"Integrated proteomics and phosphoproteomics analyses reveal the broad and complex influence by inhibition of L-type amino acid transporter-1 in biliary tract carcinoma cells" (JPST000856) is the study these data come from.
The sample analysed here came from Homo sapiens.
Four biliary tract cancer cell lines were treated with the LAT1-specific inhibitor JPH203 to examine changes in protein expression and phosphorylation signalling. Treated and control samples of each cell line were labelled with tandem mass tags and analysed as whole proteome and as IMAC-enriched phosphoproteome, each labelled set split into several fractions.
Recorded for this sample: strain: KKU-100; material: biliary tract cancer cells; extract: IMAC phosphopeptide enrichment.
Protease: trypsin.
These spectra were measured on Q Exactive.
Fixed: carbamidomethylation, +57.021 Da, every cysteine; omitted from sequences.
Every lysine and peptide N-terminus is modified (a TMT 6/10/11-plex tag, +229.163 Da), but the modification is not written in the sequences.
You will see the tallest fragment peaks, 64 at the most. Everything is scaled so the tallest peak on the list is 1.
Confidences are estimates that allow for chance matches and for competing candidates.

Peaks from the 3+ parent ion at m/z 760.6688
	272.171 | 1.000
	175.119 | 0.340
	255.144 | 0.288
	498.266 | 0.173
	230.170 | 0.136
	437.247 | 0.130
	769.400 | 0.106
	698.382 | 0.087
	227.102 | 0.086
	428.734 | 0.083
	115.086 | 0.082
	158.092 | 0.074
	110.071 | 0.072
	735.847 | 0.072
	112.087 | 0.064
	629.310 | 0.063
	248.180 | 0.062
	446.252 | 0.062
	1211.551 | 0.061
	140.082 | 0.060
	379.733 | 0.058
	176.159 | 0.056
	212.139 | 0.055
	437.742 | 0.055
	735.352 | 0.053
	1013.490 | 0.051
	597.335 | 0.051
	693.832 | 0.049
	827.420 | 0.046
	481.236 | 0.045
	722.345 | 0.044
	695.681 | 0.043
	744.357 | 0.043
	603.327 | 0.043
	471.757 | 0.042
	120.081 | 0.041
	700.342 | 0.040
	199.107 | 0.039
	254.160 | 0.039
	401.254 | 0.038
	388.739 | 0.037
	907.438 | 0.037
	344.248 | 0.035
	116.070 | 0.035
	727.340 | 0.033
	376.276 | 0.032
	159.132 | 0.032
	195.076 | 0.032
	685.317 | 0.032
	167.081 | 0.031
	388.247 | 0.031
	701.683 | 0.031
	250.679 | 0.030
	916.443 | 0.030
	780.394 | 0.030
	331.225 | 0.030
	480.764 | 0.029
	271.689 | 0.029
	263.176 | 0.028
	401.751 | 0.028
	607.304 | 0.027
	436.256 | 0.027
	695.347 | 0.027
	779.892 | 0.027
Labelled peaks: 175.119 (y1 +R) | 272.171 (y2 +P) | 498.266 (y4 +PE) | 597.335 (y5 +V) | 698.382 (y6 +T) | 827.420 (y7 +E) | 1013.490 (y9 +GE) | 271.689 (b2 2+ +RR) | 158.092 (y1-NH3) | 254.160 (y2-H2O) | 255.144 (y2-NH3) | 481.236 (y4-NH3) | 1211.551 (y11-H3PO4) | 263.176 (b2-NH3 2+) | 379.733 (b4-H3PO4 2+) | 437.247 (b5-H3PO4 2+) | 199.107 (internal PE-CO) | 227.102 (internal PE) | 112.087 (immonium R-NH3) | 120.081 (immonium F) | 230.170 (intact tag)
ID: RRFS[+79.9663]DS[+79.9663]EGEETVPEPR
ID confidence: 99%
PTMs: phosphorylation on S4 and phosphorylation on S6
Calculated mass: 2278.9824 Da
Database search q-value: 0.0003
Organism: Homo sapiens
Precursor neutral mass: 2278.985 Da